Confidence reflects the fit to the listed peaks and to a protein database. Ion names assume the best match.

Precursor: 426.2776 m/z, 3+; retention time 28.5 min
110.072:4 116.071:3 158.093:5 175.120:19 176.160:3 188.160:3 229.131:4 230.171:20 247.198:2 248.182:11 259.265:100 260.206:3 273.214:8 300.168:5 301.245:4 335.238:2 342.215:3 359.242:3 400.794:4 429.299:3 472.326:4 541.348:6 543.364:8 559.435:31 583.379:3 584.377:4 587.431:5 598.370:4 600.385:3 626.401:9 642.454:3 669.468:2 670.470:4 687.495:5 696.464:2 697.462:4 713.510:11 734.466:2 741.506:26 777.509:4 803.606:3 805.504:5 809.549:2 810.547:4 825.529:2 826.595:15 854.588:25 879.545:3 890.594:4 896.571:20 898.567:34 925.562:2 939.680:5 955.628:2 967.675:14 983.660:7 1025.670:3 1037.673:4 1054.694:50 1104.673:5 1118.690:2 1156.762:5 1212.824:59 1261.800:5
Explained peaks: 158.093: y1-NH3, 175.120: y1, 229.131: y2-NH3, 230.171: tag ion, 342.215: y3-NH3, 359.242: y3, 472.326: y4, 543.364: y5, 559.435: a1, 587.431: b1, 626.401: y6-CH4SO, 670.470: b2-CH4SO, 734.466: b2, 741.506: b3-CH4SO, 777.509: a3, 805.504: b3, 854.588: b4-CH4SO, 967.675: b5-CH4SO
Peptide candidates:
* (tmt)-K(tmt)M(ox)AILAR | good, 90%
Share of listed intensity explained: 30%
Cleavages seen: 5 of 6
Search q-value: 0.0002
Taxon: Bacillus subtilis
Neutral mass: 1275.811 Da
Order taken from the database: L5-A6

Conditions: The sample derives from Bacillus subtilis PY79. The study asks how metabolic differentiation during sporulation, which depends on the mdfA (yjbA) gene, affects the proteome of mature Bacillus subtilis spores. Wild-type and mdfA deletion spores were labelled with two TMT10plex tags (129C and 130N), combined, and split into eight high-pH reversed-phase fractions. Spores lysed in 8 M urea, reduced with TCEP, alkylated with chloroacetamide, digested with LysC and trypsin, C18 desalted, TMT10plex labelled, high-pH reversed-phase fractionated into 8 fractions; nano-UPLC C18 with Orbitrap Fusion Lumos HCD data-dependent acquisition. The sample: strain: PY79; material: mature spores; extract: high pH reversed-phase peptide fraction; fraction: 8. Protease: trypsin.